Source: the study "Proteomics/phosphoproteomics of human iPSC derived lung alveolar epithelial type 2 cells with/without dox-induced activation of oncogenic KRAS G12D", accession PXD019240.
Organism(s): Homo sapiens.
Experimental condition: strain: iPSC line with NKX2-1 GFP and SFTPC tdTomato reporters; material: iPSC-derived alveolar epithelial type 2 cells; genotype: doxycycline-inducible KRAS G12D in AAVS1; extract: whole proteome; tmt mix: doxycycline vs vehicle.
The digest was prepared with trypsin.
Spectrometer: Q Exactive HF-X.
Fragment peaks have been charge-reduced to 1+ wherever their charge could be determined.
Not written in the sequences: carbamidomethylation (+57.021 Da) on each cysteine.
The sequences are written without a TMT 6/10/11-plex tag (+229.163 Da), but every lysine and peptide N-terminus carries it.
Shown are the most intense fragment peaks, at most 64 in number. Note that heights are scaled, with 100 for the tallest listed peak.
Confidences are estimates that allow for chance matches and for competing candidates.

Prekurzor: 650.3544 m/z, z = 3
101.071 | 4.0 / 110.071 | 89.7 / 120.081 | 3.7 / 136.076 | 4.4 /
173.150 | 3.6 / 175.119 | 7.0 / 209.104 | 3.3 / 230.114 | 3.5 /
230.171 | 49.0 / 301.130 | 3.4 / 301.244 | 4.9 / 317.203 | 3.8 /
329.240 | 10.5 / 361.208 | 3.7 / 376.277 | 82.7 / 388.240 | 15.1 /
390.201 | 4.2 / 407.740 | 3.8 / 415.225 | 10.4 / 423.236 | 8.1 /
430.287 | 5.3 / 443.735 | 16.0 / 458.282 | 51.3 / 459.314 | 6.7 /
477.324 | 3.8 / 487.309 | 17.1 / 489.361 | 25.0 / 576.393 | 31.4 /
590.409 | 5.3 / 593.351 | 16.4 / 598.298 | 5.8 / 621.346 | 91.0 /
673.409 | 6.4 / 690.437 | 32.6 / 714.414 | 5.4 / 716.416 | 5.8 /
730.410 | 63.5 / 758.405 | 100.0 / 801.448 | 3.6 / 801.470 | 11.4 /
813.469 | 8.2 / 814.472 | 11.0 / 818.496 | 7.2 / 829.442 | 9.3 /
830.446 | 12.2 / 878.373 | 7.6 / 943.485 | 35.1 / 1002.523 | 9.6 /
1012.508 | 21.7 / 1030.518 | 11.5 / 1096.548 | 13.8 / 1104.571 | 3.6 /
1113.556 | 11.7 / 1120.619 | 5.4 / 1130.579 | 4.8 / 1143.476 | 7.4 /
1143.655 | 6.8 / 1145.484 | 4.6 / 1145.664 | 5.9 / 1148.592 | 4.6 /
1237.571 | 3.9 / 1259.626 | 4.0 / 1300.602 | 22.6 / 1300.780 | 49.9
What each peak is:
* 376.277 = y1
* 489.361 = y2
* 576.393 = y3
* 690.437 = y4
* 818.496 = y5
* 1120.619 = y9
* 329.240 = b1
* 458.282 = b2
* 621.346 = b3
* 758.405 = b4
* 829.442 = b5
* 415.225 = b5²⁺
* 443.735 = b6²⁺
* 943.485 = b7
* 1030.518 = b8
* 1259.626 = b10
* 673.409 = y4-NH3
* 801.470 = y5-NH3
* 1012.508 = b8-H2O
* 1113.556 = b9-H2O
* 301.244 = a1
* 430.287 = a2
* 593.351 = a3
* 730.410 = a4
* 801.448 = a5
* 1002.523 = a8
* 209.104 = int(HA)
* 230.114 = int(TQ)
* 301.130 = int(YH)
* 101.071 = Q immonium
* 110.071 = H immonium
* 136.076 = Y immonium
* 230.171 = intact tag
ID: VEYHAGGSTQNSIK (confidence 99%)
Modifications: only the fixed ones
Formula: C79[13C]8H139N21[15N]2O27
Calculated monoisotopic mass: 1948.0420 Da
Species: Homo sapiens